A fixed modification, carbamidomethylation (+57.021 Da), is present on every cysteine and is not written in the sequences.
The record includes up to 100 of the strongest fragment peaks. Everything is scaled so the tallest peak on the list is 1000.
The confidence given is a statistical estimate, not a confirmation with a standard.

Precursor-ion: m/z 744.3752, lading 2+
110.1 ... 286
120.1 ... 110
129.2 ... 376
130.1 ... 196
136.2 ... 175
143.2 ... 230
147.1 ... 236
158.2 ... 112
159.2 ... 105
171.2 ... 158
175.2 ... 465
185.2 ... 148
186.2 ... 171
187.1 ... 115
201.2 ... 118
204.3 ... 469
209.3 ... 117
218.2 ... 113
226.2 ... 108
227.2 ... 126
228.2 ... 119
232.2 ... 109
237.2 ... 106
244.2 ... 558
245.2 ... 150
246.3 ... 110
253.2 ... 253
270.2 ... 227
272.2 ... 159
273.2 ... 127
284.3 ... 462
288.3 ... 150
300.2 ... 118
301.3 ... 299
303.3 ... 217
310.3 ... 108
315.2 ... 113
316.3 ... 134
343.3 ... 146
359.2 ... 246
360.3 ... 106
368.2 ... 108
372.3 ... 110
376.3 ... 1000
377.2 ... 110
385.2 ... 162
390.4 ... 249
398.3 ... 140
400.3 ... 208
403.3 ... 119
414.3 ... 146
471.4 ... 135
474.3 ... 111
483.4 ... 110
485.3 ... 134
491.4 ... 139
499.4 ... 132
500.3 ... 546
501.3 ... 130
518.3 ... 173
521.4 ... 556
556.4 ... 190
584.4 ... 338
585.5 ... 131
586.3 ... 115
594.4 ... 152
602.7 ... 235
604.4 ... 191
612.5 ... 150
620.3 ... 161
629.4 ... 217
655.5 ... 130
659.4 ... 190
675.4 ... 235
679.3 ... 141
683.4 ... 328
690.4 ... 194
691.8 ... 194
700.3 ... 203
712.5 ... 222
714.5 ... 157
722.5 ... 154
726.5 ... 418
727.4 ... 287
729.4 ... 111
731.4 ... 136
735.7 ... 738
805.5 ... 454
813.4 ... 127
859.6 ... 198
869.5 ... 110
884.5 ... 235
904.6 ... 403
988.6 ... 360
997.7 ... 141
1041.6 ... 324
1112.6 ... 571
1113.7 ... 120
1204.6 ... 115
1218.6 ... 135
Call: IRDDELAAIDSNR - 99%
Elemental formula: C60H102N20O24
Matched intensity: 32%
Observed mass: 1486.736 Da
Termini: one end was not made by the enzyme
Order taken from the database: I1-R2, L6-A7, S11-N12
Fragment assignments:
175.2  y1+
253.2  b2-NH3+
270.2  b2+
272.2  y2-NH3+
359.2  y3-NH3+
368.2  b3-NH3+
376.3  y3+
377.2  y3+ iso1
385.2  b3+
491.4  y4+
500.3  b4+
501.3  b4+ iso1
604.4  y5+
629.4  b5+
675.4  y6+
729.4  y7-NH3+
735.7  prec-H2O++
813.4  b7+
859.6  y8+
884.5  b8+
988.6  y9+
997.7  b9+
1112.6  b10+
1113.7  b10+ iso1
1218.6  y11+

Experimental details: Sample conditions: organism: Salmonella enterica serovar Typhimurium; material: cells; medium: M9CA medium with glucose. The protease here was trypsin. Recorded on Orbitrap Fusion Lumos. Fragment masses are of low resolution, good to about 0.5 m/z.